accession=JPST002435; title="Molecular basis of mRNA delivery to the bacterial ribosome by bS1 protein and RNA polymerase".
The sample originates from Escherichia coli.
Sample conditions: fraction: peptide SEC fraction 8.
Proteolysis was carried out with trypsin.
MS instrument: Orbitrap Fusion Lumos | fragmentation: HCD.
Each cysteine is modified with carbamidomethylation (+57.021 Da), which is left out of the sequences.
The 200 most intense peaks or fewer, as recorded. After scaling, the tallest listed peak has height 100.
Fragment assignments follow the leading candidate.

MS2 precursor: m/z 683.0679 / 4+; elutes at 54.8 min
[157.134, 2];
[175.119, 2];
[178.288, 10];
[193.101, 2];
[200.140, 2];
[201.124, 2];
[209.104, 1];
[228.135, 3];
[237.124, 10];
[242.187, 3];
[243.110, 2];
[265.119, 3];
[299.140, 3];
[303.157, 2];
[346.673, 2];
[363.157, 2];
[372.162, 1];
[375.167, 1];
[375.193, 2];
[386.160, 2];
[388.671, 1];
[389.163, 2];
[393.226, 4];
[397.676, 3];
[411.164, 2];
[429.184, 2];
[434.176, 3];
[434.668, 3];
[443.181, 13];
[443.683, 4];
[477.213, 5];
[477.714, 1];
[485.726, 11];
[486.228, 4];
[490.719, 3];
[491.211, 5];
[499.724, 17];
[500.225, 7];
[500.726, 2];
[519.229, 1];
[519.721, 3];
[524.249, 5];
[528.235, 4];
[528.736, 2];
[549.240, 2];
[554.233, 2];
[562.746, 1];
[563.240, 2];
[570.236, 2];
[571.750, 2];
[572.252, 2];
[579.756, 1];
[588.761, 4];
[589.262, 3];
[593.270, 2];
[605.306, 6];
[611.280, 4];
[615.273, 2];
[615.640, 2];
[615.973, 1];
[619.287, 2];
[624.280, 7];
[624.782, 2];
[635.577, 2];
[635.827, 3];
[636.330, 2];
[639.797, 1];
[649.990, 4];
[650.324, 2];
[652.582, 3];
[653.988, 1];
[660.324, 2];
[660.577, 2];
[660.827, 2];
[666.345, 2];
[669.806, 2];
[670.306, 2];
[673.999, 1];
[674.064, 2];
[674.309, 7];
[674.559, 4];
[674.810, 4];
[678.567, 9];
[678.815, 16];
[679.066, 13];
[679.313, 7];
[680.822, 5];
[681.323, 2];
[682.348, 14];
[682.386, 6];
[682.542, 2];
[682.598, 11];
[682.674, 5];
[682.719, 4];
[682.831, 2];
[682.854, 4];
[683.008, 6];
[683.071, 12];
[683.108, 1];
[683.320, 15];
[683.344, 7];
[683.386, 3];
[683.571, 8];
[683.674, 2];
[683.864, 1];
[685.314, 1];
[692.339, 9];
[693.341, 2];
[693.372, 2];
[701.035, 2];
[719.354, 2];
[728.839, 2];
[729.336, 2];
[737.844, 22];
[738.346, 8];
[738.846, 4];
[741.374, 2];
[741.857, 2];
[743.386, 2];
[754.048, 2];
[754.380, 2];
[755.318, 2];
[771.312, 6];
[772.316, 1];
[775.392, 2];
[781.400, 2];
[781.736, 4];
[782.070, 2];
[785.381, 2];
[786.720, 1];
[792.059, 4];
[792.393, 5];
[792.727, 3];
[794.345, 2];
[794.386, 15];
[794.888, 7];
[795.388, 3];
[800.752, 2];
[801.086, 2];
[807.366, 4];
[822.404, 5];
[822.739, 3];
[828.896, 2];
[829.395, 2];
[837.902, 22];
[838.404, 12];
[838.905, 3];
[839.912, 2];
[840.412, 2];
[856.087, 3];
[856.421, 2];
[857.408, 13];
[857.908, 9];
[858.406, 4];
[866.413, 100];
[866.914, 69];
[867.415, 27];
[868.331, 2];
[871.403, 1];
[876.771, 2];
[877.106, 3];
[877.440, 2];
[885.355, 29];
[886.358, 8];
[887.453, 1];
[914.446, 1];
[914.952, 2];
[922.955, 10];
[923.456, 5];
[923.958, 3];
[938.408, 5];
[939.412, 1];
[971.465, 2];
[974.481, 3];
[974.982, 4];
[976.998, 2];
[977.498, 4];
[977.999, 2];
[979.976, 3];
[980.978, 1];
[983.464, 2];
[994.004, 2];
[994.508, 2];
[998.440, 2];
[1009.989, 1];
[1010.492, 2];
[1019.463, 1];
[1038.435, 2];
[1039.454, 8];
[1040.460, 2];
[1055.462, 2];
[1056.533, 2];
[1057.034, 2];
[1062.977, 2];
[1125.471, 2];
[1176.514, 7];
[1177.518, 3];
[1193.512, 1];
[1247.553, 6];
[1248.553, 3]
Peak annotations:
| m/z | ion |
|---|---|
| 175.119 | y1+ +R |
| 393.226 | y3+ +FA |
| 605.306 | y5+ +PD |
| 303.157 | y5++ |
| 692.339 | y6+ +S |
| 346.673 | y6++ |
| 807.366 | y7+ +D |
| 938.408 | y8+ +M |
| 1039.454 | y9+ +T |
| 1176.514 | y10+ +H |
| 588.761 | y10++ |
| 1247.553 | y11+ +A |
| 624.280 | y11++ |
| 680.822 | y12++ +I |
| 737.844 | y13++ +N |
| 794.386 | y14++ +L |
| 837.902 | y15++ +S |
| 866.413 | y16++ +G |
| 922.955 | y17++ +L |
| 615.640 | y17+++ |
| 979.976 | y18++ +N |
| 411.164 | b4+ |
| 524.249 | b5+ +I |
| 611.280 | b6+ +S |
| 771.312 | b7+ +C |
| 386.160 | b7++ |
| 885.355 | b8+ +N |
| 443.181 | b8++ |
| 998.440 | b9+ +L |
| 499.724 | b9++ |
| 1055.462 | b10+ +G |
| 528.235 | b10++ |
| 571.750 | b11++ +S |
| 685.314 | b13++ +LN |
| 741.857 | b14++ +I |
| 1019.463 | b19++ |
| 1062.977 | b20++ +S |
| 579.756 | y10-H2O++ |
| 615.273 | y11-H2O++ |
| 728.839 | y13-H2O++ |
| 785.381 | y14-H2O++ |
| 828.896 | y15-H2O++ |
| 857.408 | y16-H2O++ |
| 914.446 | y17-NH3++ |
| 971.465 | y18-NH3++ |
| 593.270 | b6-H2O+ |
| 868.331 | b8-NH3+ |
| 434.176 | b8-H2O++ |
| 434.668 | b8-NH3++ |
| 490.719 | b9-H2O++ |
| 491.211 | b9-NH3++ |
| 1038.435 | b10-NH3+ |
| 519.229 | b10-H2O++ |
| 519.721 | b10-NH3++ |
| 1125.471 | b11-NH3+ |
| 562.746 | b11-H2O++ |
| 563.240 | b11-NH3++ |
| 619.287 | b12-H2O++ |
| 678.567 | parent-H2O++++ |
| 678.815 | parent-NH3++++ |
| 683.071 | parent++++ |
| 200.140 | int NL-CO |
| 201.124 | int IS |
| 209.104 | int AH |
| 228.135 | int NL |
| 443.683 | b8++ iso1 |
| 500.225 | b9++ iso1 |
| 500.726 | b9++ iso2 |
| 528.736 | b10++ iso1 |
| 572.252 | b11++ iso1 |
| 589.262 | y10++ iso1 |
| 615.973 | y17+++ iso1 |
| 624.782 | y11++ iso1 |
| 679.066 | parent-NH3++++ iso1 |
| 679.313 | parent-NH3++++ iso2 |
| 681.323 | y12++ iso1 |
| 683.320 | parent++++ iso1 |
| 683.571 | parent++++ iso2 |
| 693.341 | y6+ iso1 |
| 729.336 | y13-H2O++ iso1 |
| 738.346 | y13++ iso1 |
| 738.846 | y13++ iso2 |
| 772.316 | b7+ iso1 |
| 794.888 | y14++ iso1 |
| 795.388 | y14++ iso2 |
| 829.395 | y15-H2O++ iso1 |
| 838.404 | y15++ iso1 |
| 838.905 | y15++ iso2 |
| 857.908 | y16-H2O++ iso1 |
| 858.406 | y16-H2O++ iso2 |
| 866.914 | y16++ iso1 |
| 867.415 | y16++ iso2 |
| 886.358 | b8+ iso1 |
| 914.952 | y17-NH3++ iso1 |
| 923.456 | y17++ iso1 |
| 923.958 | y17++ iso2 |
| 939.412 | y8+ iso1 |
| 1040.460 | y9+ iso1 |
| 1177.518 | y10+ iso1 |
| 1248.553 | y11+ iso1 |
Proposed peptide: TGHDISCNLGSLNIAHTMDSPDFAR
P(correct): 0.99
PTMs: only the fixed ones
Elemental formula: C113H177N35O40S2
Theoretical neutral mass: 2728.2333 Da
Share of listed intensity explained: 70%
Bond coverage: 19 of 24
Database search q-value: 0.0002
Protein match: Ribonucleoside-diphosphate reductase 2 subunit alpha (nrdE, P39452)
Residues: 409-433
Taxon: Escherichia coli
Neutral mass: 2728.242 Da
Order taken from the database: T1-D4, P21-D22, F23-A24